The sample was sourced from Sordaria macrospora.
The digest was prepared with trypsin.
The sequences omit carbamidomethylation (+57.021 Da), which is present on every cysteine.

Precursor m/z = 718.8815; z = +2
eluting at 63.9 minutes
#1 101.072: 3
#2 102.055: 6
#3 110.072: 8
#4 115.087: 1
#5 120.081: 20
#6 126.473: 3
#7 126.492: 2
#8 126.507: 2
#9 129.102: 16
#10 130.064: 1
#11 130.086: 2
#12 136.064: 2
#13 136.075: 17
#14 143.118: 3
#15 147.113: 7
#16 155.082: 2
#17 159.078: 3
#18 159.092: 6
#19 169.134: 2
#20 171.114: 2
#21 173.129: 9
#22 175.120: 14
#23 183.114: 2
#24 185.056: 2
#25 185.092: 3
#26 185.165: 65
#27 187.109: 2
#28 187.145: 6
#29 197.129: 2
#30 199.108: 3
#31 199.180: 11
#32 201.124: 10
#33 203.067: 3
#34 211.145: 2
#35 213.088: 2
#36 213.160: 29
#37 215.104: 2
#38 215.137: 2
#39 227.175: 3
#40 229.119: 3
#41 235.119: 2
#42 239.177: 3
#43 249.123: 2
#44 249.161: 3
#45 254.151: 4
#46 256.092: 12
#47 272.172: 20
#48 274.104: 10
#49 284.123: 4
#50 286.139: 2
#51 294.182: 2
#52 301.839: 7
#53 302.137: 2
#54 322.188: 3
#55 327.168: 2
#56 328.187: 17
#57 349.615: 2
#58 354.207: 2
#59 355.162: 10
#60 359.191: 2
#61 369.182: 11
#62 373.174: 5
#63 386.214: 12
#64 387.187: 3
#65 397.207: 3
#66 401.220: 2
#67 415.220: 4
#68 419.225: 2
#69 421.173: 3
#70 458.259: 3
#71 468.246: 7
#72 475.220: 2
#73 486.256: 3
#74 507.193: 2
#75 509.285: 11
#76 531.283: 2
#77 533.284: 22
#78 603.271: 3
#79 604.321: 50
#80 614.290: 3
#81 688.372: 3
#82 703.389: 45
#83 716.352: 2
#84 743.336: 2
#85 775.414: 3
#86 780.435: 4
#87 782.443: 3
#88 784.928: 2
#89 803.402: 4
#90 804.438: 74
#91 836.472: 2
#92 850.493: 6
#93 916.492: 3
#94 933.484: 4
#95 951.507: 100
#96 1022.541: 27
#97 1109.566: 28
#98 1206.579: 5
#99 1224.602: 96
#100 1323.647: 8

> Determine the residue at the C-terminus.
Arginine (R).

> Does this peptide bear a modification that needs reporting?
No, nothing to report.

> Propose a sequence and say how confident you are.
IVDSAFTVAFNPR - 0.99

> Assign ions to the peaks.
120.081 imm. F
143.118 VA-CO internal
159.078 SA internal
171.114 VA internal
173.129 TV-CO internal
175.120 y1+
183.114 TV-H2O internal
185.056 DS-H2O internal
185.165 a2+
187.109 VD-CO internal
201.124 TV internal
203.067 DS internal
213.160 b2+
215.104 VD internal
249.123 FT internal
256.092 DSA-H2O internal
272.172 y2+
274.104 DSA internal
284.123 VDS-H2O internal
302.137 VDS internal
328.187 b3+
373.174 VDSA internal
386.214 y3+
397.207 b4-H2O+
415.220 b4+
421.173 DSAF internal
458.259 a5+
468.246 b5-H2O+
486.256 b5+
533.284 y4+
604.321 y5+
703.389 y6+
804.438 y7+
951.507 y8+
1022.541 y9+
1109.566 y10+
1224.602 y11+

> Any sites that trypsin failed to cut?
No missed sites.

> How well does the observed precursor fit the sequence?
Calc. m/z 718.8803, error +1.7 ppm.

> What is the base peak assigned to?
The peak at m/z 951.507 is assigned to y8+, which represents the last 8 residues (FTVAFNPR), charge 1+.